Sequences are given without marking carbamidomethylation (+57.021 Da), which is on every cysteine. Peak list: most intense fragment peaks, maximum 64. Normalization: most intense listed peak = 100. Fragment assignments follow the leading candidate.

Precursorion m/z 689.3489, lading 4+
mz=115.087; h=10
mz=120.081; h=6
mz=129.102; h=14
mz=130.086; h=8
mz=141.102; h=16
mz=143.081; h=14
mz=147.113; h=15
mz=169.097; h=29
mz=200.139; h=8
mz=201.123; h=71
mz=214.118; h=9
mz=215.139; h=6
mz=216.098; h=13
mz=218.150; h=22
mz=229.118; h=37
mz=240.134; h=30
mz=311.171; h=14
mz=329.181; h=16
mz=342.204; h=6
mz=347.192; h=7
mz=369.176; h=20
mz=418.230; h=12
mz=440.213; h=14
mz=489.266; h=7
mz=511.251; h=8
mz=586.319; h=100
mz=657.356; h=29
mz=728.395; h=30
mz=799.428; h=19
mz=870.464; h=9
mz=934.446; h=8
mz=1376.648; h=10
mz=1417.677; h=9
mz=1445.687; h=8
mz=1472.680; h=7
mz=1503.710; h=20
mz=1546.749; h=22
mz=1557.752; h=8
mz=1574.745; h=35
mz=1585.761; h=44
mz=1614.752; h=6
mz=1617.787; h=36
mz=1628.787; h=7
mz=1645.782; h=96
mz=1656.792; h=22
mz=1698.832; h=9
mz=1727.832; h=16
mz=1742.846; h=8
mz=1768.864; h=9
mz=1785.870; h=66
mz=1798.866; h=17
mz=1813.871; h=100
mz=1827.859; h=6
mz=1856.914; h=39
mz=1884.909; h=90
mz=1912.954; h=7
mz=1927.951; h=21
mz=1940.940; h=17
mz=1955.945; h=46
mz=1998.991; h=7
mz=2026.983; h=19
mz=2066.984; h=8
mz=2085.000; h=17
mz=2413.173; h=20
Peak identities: no assignments
Likeliest peptide: unknown

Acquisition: Species listed for the study: Spodoptera frugiperda and Trichoplusia ni. Sample conditions: strain: Sf21; material: cells; extract: tryptic peptides, high pH reversed-phase prefractionated; method: MaxQuant Andromeda peak list, HCD FTMS. The peptides result from digestion with trypsin. Note that fragments of known charge are reported as if singly charged.